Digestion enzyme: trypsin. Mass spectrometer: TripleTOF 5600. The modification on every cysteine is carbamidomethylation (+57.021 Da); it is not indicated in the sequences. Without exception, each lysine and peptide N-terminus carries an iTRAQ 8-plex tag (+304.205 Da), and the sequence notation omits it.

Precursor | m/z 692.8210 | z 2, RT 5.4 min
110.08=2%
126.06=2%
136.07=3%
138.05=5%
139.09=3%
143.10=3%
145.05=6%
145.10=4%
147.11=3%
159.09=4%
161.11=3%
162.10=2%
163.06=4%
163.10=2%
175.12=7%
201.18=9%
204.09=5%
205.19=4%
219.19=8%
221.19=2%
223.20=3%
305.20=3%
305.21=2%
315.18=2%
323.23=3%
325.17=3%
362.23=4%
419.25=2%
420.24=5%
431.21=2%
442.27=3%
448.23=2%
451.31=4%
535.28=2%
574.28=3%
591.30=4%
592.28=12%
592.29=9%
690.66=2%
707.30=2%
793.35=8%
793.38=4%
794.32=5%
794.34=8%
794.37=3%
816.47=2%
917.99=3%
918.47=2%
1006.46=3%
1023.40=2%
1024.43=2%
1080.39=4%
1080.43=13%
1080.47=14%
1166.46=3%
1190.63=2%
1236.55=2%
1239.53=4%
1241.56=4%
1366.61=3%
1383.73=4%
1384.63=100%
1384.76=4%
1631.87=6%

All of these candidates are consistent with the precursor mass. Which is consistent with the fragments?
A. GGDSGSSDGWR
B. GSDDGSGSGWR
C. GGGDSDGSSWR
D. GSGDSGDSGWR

C, sequence GGGDSDGSSWR. The counts of b and y ions that match are 6 for A, 4 for B, 11 for C and 4 for D.

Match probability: 99%
Annotation: 175.12: y1, 448.23: y3, 592.28: y5, 707.30: y6, 794.34: y7, 1023.40: y10, 362.23: b1, 419.25: b2, 591.30: b4, 793.35: b6, 1024.43: b9, 431.21: y3-NH3, 574.28: y5-H2O, 1384.63: prec, 159.09: imm. W, 305.21: cleaved tag